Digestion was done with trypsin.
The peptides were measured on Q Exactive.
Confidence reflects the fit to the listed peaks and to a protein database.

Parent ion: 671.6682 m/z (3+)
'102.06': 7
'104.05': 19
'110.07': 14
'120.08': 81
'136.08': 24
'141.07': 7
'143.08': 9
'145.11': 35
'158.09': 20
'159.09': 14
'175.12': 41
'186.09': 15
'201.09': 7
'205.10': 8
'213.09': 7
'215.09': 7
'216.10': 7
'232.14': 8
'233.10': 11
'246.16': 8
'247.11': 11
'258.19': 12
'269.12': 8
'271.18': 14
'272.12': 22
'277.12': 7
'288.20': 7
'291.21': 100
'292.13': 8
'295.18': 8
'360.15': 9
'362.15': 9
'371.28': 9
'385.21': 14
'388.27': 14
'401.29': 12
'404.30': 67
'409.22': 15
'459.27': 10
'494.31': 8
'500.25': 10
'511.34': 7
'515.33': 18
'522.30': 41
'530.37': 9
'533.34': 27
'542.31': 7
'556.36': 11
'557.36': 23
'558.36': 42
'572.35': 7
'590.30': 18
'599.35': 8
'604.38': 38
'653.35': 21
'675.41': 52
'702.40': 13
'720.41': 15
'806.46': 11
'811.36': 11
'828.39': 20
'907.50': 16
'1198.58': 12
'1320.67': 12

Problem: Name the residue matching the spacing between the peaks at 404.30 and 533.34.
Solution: The difference is 129.04, which corresponds to glutamate (E), residue mass 129.04.

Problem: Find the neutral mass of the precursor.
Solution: From (m/z − 1.00728) × 3 we get 2011.983 Da.

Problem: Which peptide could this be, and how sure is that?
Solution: NATNVEQAFMTMAAEIK(+144.10) 0.99

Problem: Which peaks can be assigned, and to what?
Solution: 291.21 = y(1), 120.08 = immonium F, 404.30 = y(2), 675.41 = y(5), 604.38 = y(4), 145.11 = intact tag, 533.34 = y(3), 272.12 = int AAE, 158.09 = a(2), 828.39 = b(8), 104.05 = immonium M, 515.33 = y(3)-H2O, 907.50 = y(7), 186.09 = b(2), 385.21 = int AAEI, 233.10 = int MT, 806.46 = y(6), 811.36 = b(8)-NH3, 500.25 = b(5), 143.08 = int AA, 205.10 = int MT-CO, 269.12 = b(3)-H2O, 216.10 = int TN, 102.06 = immonium E, 201.09 = int AE, 215.09 = int MT-H2O

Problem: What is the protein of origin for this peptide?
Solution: Ras-related protein Rab-1B (Rab1b, Q9D1G1), residues 154 to 170.

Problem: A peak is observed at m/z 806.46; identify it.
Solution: At m/z 806.46: y(6), corresponding to the last 6 residues (MAAEIK), charge 1+.